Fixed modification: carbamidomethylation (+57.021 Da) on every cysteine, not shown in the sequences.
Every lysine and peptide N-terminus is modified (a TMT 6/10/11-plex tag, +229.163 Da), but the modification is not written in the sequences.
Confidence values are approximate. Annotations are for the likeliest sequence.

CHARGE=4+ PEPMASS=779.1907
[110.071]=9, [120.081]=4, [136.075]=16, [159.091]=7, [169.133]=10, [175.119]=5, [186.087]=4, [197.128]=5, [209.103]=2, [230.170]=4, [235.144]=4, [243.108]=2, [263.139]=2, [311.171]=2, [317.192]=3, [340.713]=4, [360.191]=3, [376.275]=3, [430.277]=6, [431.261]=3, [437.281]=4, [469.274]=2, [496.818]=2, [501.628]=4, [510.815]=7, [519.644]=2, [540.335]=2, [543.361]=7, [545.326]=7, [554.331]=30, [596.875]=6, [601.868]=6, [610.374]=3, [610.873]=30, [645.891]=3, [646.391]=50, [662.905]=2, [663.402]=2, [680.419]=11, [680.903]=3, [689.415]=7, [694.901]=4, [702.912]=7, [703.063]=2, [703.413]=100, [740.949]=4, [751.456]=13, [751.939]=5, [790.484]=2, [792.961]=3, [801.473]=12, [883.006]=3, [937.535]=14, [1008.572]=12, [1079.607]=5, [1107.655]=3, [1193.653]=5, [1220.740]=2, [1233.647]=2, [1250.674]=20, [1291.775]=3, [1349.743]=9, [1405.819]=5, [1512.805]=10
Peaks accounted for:
175.119  y1
317.192  y3
430.277  y4
543.361  y5
680.419  y6
340.713  y6(2+)
751.456  y7
937.535  y8
469.274  y8(2+)
1008.572  y9
1079.607  y10
1193.653  y11
1250.674  y12
1349.743  y13
1512.805  y14
437.281  b4(2+)
510.815  b5(2+)
1107.655  b6
554.331  b6(2+)
1220.740  b7
610.873  b7(2+)
1291.775  b8
646.391  b8(2+)
1405.819  b9
703.413  b9(2+)
751.939  b10(2+)
801.473  b11(2+)
883.006  b12(2+)
1233.647  y12-17
545.326  b6-18(2+)
601.868  b7-18(2+)
694.901  b9-17(2+)
792.961  b11-17(2+)
169.133  internal PV-28
186.087  internal NA
197.128  internal PV
209.103  internal AH
235.144  internal VY-28
243.108  internal GNA
263.139  internal VY
311.171  internal NPV
360.191  internal PVY
110.071  immonium H
120.081  immonium F
136.075  immonium Y
159.091  immonium W
230.170  intact tag
Ranked matches:
* KNATFSIANPVYVGNAAWAHILAAR [99%]
Modified residues: only the fixed ones | Monoisotopic mass: 3112.7340 Da | Precursor error: -0.1 ppm | Bonds covered: 20 of 24 | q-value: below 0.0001 | Neutral mass: 3112.734 Da

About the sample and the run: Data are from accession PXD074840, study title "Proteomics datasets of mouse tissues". Taxonomy: Mus musculus. Recorded for this sample: strain: C57BL/6N; sex: male and female mixed in TMT set. The protease used was trypsin. MS instrument: Orbitrap Exploris 240 | fragmentation: HCD.